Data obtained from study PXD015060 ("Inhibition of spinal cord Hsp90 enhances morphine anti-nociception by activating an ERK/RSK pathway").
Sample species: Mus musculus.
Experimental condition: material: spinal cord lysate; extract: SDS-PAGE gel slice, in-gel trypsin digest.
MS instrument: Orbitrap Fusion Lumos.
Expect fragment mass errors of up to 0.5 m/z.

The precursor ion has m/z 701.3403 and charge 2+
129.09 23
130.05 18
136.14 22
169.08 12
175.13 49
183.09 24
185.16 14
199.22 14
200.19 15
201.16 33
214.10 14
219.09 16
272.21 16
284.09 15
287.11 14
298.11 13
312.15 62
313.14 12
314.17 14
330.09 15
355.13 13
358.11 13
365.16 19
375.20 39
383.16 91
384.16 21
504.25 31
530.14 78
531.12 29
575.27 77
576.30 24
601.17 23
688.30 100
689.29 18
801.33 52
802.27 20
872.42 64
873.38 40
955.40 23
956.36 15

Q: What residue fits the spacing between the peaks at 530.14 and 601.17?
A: They sit 71.03 apart, and that matches alanine (A) (residue mass 71.04).

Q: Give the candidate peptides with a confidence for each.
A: [Ammonia-loss]-QAEAM[Oxidation]ALLAEAER (99%)

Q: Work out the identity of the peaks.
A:
  688.30 y6
  383.16 b4
  530.14 b5
  575.27 y5
  872.42 y8
  312.15 b3
  801.33 y7
  175.13 y1
  873.38 y8 iso1
  375.20 y3
  504.25 y4
  531.12 b5 iso1
  183.09 b2
  576.30 y5 iso1
  601.17 b6
  384.16 b4 iso1
  802.27 y7 iso1
  365.16 b4-H2O
  689.29 y6 iso1
  284.09 a3
  287.11 y2-NH3
  358.11 y3-NH3
  355.13 a4

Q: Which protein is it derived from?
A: Alpha-soluble NSF attachment protein (Napa, Q9DB05), residues 7 to 19.

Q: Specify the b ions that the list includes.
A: b2, b3, b4, b5 and b6.